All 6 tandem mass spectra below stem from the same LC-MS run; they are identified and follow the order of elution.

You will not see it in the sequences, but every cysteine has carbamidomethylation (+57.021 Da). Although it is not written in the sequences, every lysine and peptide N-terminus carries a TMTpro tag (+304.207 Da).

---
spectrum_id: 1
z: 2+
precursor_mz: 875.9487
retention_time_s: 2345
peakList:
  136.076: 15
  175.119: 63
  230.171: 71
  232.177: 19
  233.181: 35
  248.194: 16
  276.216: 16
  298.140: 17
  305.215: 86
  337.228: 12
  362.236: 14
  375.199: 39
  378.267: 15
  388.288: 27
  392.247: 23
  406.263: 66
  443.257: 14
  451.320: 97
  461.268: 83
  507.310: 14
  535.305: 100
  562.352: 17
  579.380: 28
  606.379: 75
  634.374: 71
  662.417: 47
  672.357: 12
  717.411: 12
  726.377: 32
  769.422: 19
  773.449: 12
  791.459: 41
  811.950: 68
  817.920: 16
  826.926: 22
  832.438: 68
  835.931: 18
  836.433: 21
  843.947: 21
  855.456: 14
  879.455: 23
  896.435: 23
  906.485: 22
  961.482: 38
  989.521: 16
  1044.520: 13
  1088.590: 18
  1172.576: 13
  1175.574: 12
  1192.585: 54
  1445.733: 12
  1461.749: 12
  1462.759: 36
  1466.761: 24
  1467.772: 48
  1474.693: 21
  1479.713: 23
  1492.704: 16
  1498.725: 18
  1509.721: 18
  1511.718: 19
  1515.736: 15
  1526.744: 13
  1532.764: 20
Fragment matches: 451.320 -> y1; 579.380 -> y2; 855.456 -> y4; 406.263 -> b1; 535.305 -> b2; 634.374 -> b3; 896.435 -> b5; 562.352 -> y2-17; 662.417 -> y3-64; 791.459 -> y4-64; 906.485 -> y5-64; 717.411 -> b4-64; 832.438 -> b5-64; 961.482 -> b6-64; 378.267 -> a1; 507.310 -> a2; 606.379 -> a3; 843.947 -> precursor-64(2+); 305.215 -> intact tag
Match: TEVM[+15.9949]DEM[+15.9949]QK [99%]
Backbone bonds with an ion: 6 of 8

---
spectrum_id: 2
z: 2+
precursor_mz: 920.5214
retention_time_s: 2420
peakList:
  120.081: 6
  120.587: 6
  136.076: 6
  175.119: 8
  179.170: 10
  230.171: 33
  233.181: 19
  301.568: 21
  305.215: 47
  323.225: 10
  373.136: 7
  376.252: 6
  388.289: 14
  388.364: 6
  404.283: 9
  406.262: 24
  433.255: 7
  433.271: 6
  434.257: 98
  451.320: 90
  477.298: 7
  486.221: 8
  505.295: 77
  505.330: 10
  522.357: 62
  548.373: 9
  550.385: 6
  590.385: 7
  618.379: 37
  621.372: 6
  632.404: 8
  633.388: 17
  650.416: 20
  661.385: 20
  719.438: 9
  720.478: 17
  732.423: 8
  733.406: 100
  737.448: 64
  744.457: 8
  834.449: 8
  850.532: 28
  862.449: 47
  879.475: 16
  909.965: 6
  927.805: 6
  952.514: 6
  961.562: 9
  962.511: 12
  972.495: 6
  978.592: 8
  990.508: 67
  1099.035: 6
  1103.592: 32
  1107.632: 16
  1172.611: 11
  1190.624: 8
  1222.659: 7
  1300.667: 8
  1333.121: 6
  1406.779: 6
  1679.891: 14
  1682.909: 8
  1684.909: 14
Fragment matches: 451.320 -> y1; 522.357 -> y2; 650.416 -> y3; 737.448 -> y4; 850.532 -> y5; 978.592 -> y6; 1107.632 -> y7; 1222.659 -> y8; 1406.779 -> y10; 434.257 -> b1; 505.295 -> b2; 618.379 -> b3; 733.406 -> b4; 862.449 -> b5; 990.508 -> b6; 1103.592 -> b7; 1190.624 -> b8; 505.330 -> y2-17; 632.404 -> y3-18; 633.388 -> y3-17; 719.438 -> y4-18; 961.562 -> y6-17; 972.495 -> b6-18; 1172.611 -> b8-18; 1300.667 -> b9-18; 406.262 -> a1; 477.298 -> a2; 590.385 -> a3; 834.449 -> a5; 962.511 -> a6; 373.136 -> int(DEQ); 486.221 -> int(LDEQ); 305.215 -> intact tag
Match: EALDEQLSQAK [99%]
Backbone bonds with an ion: 10 of 10

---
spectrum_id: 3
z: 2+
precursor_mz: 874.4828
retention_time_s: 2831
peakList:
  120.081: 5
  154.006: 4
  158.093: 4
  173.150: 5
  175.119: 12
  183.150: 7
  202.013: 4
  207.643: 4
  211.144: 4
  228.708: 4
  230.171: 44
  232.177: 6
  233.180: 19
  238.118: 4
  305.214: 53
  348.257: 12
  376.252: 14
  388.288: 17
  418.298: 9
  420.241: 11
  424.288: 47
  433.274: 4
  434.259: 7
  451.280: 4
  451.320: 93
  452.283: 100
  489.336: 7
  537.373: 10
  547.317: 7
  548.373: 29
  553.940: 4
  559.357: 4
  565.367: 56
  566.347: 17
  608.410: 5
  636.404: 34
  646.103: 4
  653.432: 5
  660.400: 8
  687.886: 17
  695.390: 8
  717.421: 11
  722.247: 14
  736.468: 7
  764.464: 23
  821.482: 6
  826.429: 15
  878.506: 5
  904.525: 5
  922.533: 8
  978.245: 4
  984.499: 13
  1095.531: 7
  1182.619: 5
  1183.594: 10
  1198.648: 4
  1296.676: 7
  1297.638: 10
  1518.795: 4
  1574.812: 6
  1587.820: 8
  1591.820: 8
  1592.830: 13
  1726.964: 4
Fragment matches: 451.320 -> y1; 566.347 -> y2; 695.390 -> y3; 826.429 -> y4; 984.499 -> y6; 1183.594 -> y8; 1296.676 -> y9; 452.283 -> b1; 565.367 -> b2; 636.404 -> b3; 764.464 -> b4; 821.482 -> b5; 922.533 -> b6; 1182.619 -> b8; 1297.638 -> b9; 1095.531 -> y7-17; 904.525 -> b6-18; 424.288 -> a1; 537.373 -> a2; 608.410 -> a3; 736.468 -> a4; 120.081 -> immonium F; 305.214 -> intact tag
Match: FLAQGTMEDK [99%]
Backbone bonds with an ion: 9 of 9

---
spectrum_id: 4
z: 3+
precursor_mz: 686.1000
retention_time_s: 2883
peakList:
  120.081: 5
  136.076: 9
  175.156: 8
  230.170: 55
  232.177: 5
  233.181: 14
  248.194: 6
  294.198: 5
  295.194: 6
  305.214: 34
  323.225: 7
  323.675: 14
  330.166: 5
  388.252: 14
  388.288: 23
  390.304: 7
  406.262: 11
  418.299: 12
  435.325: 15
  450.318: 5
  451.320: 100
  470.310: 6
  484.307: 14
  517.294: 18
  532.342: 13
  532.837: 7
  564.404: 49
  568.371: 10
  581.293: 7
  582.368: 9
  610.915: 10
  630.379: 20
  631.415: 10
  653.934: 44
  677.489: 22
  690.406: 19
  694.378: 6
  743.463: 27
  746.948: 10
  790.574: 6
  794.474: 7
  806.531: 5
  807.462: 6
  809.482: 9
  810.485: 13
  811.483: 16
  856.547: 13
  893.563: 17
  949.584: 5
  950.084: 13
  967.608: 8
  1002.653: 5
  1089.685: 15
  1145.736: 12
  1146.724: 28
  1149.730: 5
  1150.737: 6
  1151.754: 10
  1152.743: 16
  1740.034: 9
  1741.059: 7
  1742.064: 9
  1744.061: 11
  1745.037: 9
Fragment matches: 451.320 -> y1; 564.404 -> y2; 677.489 -> y3; 806.531 -> y4; 893.563 -> y5; 1089.685 -> y7; 406.262 -> b1; 967.608 -> b3; 484.307 -> b3(2+); 532.837 -> b4(2+); 582.368 -> b5(2+); 690.406 -> b7(2+); 746.948 -> b8(2+); 330.166 -> int(SEL); 305.214 -> intact tag
Match: TKEPVSELLK [99%]
Backbone bonds with an ion: 8 of 9

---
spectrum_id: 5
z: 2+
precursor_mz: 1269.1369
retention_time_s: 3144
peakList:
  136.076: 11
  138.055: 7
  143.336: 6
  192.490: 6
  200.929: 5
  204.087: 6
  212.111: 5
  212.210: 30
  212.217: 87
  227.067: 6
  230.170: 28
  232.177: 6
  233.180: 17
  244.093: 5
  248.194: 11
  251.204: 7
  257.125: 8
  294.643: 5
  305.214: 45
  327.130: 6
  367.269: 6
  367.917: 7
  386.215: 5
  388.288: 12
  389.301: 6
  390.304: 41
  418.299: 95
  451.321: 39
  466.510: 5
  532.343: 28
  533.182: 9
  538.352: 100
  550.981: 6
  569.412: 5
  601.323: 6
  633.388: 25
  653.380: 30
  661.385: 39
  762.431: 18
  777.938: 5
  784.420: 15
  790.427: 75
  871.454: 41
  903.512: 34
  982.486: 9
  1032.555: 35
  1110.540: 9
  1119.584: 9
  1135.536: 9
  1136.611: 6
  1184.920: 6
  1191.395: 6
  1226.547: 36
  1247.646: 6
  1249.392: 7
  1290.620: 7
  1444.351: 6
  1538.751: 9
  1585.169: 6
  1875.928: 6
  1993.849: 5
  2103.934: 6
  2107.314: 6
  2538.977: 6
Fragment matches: 451.321 -> y1; 538.352 -> y2; 653.380 -> y3; 784.420 -> y4; 871.454 -> y5; 418.299 -> b1; 532.343 -> b2; 661.385 -> b3; 790.427 -> b4; 903.512 -> b5; 1032.555 -> b6; 1119.584 -> b7; 1247.646 -> b8; 982.486 -> y6-17; 1110.540 -> y7-17; 390.304 -> a1; 633.388 -> a3; 762.431 -> a4; 244.093 -> int(NE); 257.125 -> int(QQ); 136.076 -> immonium Y; 305.214 -> intact tag
Match: INEELESQYQQSMDSK [99%]
Backbone bonds with an ion: 13 of 15

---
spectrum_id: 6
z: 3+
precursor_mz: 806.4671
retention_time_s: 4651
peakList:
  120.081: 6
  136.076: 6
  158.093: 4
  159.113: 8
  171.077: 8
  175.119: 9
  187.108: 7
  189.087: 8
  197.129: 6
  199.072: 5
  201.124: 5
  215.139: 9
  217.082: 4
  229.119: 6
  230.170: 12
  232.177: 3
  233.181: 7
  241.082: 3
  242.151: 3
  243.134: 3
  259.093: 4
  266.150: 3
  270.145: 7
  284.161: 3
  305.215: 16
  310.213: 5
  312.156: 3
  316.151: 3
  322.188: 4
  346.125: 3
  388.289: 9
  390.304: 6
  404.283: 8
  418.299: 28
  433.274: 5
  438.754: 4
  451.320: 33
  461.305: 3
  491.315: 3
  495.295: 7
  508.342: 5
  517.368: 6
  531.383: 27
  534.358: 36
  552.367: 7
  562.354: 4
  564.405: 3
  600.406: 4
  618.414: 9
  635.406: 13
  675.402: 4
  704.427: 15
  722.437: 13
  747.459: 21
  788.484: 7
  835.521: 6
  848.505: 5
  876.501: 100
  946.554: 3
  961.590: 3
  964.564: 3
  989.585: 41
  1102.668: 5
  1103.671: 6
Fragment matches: 451.320 -> y1; 552.367 -> y2; 418.299 -> b1; 531.383 -> b2; 618.414 -> b3; 747.459 -> b4; 876.501 -> b5; 989.585 -> b6; 1102.668 -> b7; 534.358 -> y2-18; 635.406 -> y3-64; 722.437 -> y4-64; 835.521 -> y5-64; 964.564 -> y6-64; 600.406 -> b3-18; 390.304 -> a1; 848.505 -> a5; 961.590 -> a6; 159.113 -> int(SV-28); 171.077 -> int(TS-18); 187.108 -> int(SV); 189.087 -> int(TS); 197.129 -> int(IT-18); 199.072 -> int(SE-18); 201.124 -> int(IS); 215.139 -> int(IT); 217.082 -> int(SE); 229.119 -> int(VE); 241.082 -> int(EE-18); 243.134 -> int(EI); 259.093 -> int(EE); 316.151 -> int(SVE); 346.125 -> int(SEE); 305.215 -> intact tag; 1103.671 -> b7 iso1
Match: IISEEIITSVELSM[+15.9949]TK [90%]
Backbone bonds with an ion: 9 of 15

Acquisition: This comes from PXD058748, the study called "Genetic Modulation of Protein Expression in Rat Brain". The sample was sourced from Rattus norvegicus. Conditions of this sample: material: whole brain. Protease used: trypsin. The peptide ions were fragmented by HCD; the mass spectrometer was Orbitrap Fusion.